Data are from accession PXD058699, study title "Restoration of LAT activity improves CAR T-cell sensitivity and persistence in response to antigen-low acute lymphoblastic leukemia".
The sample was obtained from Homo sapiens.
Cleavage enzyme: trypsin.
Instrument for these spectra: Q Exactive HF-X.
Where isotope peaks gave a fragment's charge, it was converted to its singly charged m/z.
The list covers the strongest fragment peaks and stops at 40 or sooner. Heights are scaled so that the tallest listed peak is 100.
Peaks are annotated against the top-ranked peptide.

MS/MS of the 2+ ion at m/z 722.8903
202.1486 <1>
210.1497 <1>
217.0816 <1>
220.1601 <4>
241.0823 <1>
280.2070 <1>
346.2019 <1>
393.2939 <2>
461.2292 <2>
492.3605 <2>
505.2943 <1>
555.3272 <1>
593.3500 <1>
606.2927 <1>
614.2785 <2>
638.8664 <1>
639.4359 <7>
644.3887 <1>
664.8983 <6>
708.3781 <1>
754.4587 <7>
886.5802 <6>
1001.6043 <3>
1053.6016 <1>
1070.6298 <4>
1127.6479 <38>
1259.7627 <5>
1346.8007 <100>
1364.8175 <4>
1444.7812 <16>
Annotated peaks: 202.1486 [b2-H2O], 220.1601 [b2], 280.2070 [y2], 346.2019 [b4-H3PO4], 393.2939 [y3], 461.2292 [b5-H3PO4], 492.3605 [y4], 593.3500 [b6-H3PO4], 639.4359 [y5], 708.3781 [b7-H3PO4], 754.4587 [y6], 886.5802 [y7], 1001.6043 [y8], 1070.6298 [y9-H3PO4], 1127.6479 [y10-H3PO4], 1259.7627 [y11-H3PO4], 1444.7812 [prec]
Best match: SK[Label:2H(4)]GS[Phospho]DK[Label:2H(4)]DFVIVR[Label:13C(6)]
Probability correct: 0.99
Modifications: a SILAC label on K2, phosphorylation on S4, a SILAC label on K6 and a heavy SILAC label on R12; Molecular formula: C53[13C]6H92[2H]8N17O22P; Calculated mass: 1443.7670 Da; Precursor mass error: -0.7 ppm; Share of listed intensity explained: 45%; Backbone bonds with an ion: 8 of 11; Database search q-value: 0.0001; Organism: Homo sapiens; Order not fixed by the main ion series: S1-K2, G3-S4, V11-R12